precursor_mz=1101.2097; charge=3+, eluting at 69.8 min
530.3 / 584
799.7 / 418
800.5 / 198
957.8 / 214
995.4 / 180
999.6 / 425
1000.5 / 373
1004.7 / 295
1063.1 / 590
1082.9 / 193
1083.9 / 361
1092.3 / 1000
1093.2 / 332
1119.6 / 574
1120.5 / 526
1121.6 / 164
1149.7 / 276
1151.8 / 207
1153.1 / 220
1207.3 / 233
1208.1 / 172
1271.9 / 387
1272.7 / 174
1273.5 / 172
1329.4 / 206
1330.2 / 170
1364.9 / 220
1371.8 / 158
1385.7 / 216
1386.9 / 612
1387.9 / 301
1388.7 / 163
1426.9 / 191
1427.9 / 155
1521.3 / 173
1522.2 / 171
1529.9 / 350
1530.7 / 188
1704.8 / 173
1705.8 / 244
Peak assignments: 530.3: y5 | 1385.7: y13 | 799.7: y15^2 | 1092.3: y21^2 | 1149.7: y22^2 | 1207.3: y23^2 | 1063.1: y30^3 | 1119.6: b10 | 1704.8: b16 | 1151.8: b22^2 | 1329.4: b25^2 | 1386.9: b26^2 | 1529.9: b29^2
Call: N[Deamidated]GFIQSLKDDPSQSAN[Deamidated]VLGEAQKLNDSQAPK
Posterior probability: 0.60
Lower-ranked matches: N[Deamidated]GFIQSLKDDPSQ[Deamidated]SANVLGEAQKLNDSQAPK, probability 0.10; NGFIQ[Deamidated]SLKDDPSQSAN[Deamidated]VLGEAQKLNDSQAPK, probability 0.05; something unlisted, probability 0.25
Measured neutral mass: 3300.607 Da

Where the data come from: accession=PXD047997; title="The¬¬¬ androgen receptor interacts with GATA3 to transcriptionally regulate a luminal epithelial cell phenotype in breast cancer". The sample was prepared from Homo sapiens. Recorded for this sample: material: breast cancer cell line chromatin; extract: chromatin immunoprecipitation (RIME). Protein cleavage by trypsin. The instrument was LTQ Orbitrap Velos, and the fragmentation method was CID. MS2 resolution: low (0.5 m/z tolerance).